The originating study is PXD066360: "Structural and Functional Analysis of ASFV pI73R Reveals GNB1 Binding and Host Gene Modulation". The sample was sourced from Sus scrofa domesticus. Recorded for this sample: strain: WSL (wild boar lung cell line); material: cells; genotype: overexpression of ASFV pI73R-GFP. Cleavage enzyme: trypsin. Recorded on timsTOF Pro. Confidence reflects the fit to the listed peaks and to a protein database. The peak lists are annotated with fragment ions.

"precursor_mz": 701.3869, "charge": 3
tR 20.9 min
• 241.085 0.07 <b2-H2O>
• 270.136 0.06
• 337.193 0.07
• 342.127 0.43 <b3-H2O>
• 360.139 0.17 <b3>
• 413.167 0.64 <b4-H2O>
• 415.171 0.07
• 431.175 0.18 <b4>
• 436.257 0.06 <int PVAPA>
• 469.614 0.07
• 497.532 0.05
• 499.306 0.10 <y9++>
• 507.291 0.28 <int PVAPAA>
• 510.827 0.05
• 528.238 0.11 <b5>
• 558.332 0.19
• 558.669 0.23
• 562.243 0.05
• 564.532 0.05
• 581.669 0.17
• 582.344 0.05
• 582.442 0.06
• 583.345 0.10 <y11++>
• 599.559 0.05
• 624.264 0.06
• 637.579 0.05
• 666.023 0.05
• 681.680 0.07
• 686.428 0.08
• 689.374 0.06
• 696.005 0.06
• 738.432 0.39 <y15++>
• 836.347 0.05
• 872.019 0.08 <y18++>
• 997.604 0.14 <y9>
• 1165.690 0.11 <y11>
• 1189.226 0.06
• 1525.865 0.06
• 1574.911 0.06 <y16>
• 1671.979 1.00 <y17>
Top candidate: [+42.0106]-SETAPVAPAAPAPAEKTPVKK
Confidence: 0.90
Elemental formula: C94H156N24O30; Calculated monoisotopic mass: 2101.1419 Da; Intensity explained: 68%; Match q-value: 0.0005; Residues whose order the peaks leave open: S1-T3, A7-A10, P11-A12, P13-K21